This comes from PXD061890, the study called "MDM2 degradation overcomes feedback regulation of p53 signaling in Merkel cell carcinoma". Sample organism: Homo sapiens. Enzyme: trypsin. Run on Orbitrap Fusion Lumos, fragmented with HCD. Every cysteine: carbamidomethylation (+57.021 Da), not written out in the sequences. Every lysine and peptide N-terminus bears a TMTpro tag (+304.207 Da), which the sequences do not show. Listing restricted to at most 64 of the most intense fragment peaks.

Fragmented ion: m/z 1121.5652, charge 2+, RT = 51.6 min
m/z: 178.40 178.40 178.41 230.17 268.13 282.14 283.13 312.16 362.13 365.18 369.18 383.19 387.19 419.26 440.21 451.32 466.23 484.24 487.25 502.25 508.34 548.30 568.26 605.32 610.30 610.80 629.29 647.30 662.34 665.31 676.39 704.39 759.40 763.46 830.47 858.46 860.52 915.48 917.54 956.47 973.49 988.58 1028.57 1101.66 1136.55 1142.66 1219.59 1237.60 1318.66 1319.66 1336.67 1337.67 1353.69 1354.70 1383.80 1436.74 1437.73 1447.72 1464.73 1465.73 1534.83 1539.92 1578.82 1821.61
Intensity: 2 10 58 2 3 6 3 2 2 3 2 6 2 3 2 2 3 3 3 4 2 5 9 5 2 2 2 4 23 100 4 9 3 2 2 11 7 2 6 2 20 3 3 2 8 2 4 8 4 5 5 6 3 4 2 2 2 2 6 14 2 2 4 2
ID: NENPVDYTVQIPPSTTY
Posterior probability: 0.99
PTMs: only the fixed ones; Elemental formula: C94[13C]7H153N21[15N]2O34; Theoretical neutral mass: 2241.1126 Da; Precursor mass error: +1.5 ppm; Intensity explained: 61%; Species: Homo sapiens; Precursor neutral mass: 2241.116 Da; Residues whose order the peaks leave open: P13-T15, T16-Y17
Ions assigned:
internal PPS: 282.14
y2: 283.13
internal PVD: 312.16
internal PPST: 383.19
internal PSTT: 387.19
b1: 419.26
internal ENPV: 440.21
internal PPSTT: 484.24
b2: 548.30
y5: 568.26
y6-H2O: 647.30
b3: 662.34
y6: 665.31
b4: 759.40
a5: 830.47
b5: 858.46
b6-NH3: 956.47
b6: 973.49
b7: 1136.55
b8-H2O: 1219.59
b8: 1237.60
b9-H2O: 1318.66
b9-H2O 13C: 1319.66
b9: 1336.67
b9 13C: 1337.67
a10: 1436.74
a10 13C: 1437.73
b10: 1464.73
y13-H2O: 1465.73